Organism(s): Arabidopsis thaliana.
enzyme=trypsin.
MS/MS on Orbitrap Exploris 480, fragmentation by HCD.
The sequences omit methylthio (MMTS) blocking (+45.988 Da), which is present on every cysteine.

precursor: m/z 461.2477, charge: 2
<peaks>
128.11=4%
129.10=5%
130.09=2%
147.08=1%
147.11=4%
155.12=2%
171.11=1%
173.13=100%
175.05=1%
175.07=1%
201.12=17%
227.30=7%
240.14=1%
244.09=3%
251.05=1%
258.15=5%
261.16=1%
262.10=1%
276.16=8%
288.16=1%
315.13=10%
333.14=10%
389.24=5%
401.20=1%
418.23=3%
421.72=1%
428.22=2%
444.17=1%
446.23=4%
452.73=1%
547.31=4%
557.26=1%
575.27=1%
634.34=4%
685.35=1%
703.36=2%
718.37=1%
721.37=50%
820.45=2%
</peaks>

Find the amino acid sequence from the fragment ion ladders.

The precursor appears at m/z 461.2477 with charge 2+; its neutral mass is 920.481 Da.

Beginning at water plus a proton (19.018), read the y ions from the C-terminus:
y1 147.11: +128.09 = K
y2 276.16: +129.05 = E
y3 389.24: +113.08 = L/I
y5 547.31: +158.07 = a gap consistent with A + S, or G + T
y6 634.34: +87.03 = S
y7 721.37: +87.03 = S
y8 820.45: +99.08 = V
Subtracting the last y ion from MH+: 101.04 = T

b ladder (N-terminus first), start = proton (1.007):
b2 201.12: +200.11 = a gap consistent with L/I + S, or T + V
b3 288.16: +87.04 = S

Reading, N- to C-terminus: TVSS[158.07 Da]LEK (unresolved stretches are given as masses). I and L are not distinguished.

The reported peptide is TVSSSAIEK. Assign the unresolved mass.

The gap of 158.07 is SA, calculated 158.069.
Its calculated mass is 920.481 Da, and the precursor gives 920.481.

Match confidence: near certain, 99%
Ion assignments: 129.10 (y1-H2O), 130.09 (y1-NH3), 147.08 (int SS-CO), 147.11 (y1), 173.13 (a2), 175.07 (int SS), 201.12 (b2), 244.09 (int SSS-H2O), 258.15 (y2-H2O), 262.10 (int SSS), 276.16 (y2), 288.16 (b3), 333.14 (int SSSA), 389.24 (y3), 401.20 (int SAIE), 547.31 (y5), 634.34 (y6), 703.36 (y7-H2O), 721.37 (y7), 820.45 (y8)